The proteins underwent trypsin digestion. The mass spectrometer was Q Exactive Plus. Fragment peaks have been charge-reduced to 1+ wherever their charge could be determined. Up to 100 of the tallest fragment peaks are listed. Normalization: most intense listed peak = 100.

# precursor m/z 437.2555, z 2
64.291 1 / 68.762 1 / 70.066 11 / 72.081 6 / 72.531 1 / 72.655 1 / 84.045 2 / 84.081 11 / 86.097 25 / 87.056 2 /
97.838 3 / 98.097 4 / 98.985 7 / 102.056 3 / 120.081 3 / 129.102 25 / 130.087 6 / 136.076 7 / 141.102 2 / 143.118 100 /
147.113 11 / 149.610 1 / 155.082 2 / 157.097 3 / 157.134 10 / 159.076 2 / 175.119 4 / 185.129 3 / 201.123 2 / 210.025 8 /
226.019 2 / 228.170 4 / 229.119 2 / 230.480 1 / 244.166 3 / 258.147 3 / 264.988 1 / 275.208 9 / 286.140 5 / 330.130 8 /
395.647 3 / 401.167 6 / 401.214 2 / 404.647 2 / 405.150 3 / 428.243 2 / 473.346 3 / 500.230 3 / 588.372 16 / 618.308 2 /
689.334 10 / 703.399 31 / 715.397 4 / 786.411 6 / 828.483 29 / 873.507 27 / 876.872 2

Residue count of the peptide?
The peptide is 7 residues long.

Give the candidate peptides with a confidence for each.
{"[Carbamidomethyl]-LDDVVKK": "very likely"}

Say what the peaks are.
72.081 (imm V) | 84.081 (imm K-17) | 86.097 (imm L/I) | 129.102 (y_1-18) | 130.087 (y_1-17) | 143.118 (a_1) | 147.113 (y_1) | 228.170 (internal VK) | 258.147 (a_2) | 275.208 (y_2) | 286.140 (b_2) | 330.130 (internal DDV) | 401.167 (b_3) | 473.346 (y_4) | 500.230 (b_4) | 588.372 (y_5) | 703.399 (y_6) | 873.507 (precursor)